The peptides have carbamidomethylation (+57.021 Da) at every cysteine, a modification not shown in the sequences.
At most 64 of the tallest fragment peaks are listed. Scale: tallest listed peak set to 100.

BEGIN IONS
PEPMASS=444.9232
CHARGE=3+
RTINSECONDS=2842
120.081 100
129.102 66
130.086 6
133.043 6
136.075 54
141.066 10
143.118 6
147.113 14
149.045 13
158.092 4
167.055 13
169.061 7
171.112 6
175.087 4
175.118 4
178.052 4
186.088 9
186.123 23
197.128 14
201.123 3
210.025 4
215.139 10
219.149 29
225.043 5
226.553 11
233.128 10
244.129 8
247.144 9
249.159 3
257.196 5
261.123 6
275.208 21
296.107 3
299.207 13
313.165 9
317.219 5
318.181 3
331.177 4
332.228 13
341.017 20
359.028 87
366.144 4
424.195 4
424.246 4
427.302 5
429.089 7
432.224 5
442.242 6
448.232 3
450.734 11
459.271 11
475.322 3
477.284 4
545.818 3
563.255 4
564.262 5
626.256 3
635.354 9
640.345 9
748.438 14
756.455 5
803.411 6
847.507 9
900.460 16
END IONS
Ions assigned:
y1-18 129.10
y1-17 130.09
imm. C(cam) 133.04
y1 147.11
a2 215.14
y2-18 257.20
y2 275.21
y5^2 318.18
y4 475.32
y10^2 545.82
y5 635.35
y6 748.44
y7 847.51
Proposed peptides: {"ELSGVVLCVTKK": "90%"}
PTMs: only the fixed ones | Elemental formula: C58H105N15O18S | Monoisotopic mass: 1331.7483 Da | Share of listed intensity explained: 21% | Bonds covered: 7 of 11 | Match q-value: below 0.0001 | From protein: DRTGG domain-containing protein (Ferpe_1759, H9UE69) | Protein positions: 86-97 | Species: Fervidobacterium pennivorans

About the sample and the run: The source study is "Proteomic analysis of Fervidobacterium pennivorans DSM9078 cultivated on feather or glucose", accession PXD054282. The sample was obtained from Fervidobacterium pennivorans DSM 9078. Protein cleavage by trypsin. These spectra were measured on Orbitrap Exploris 480.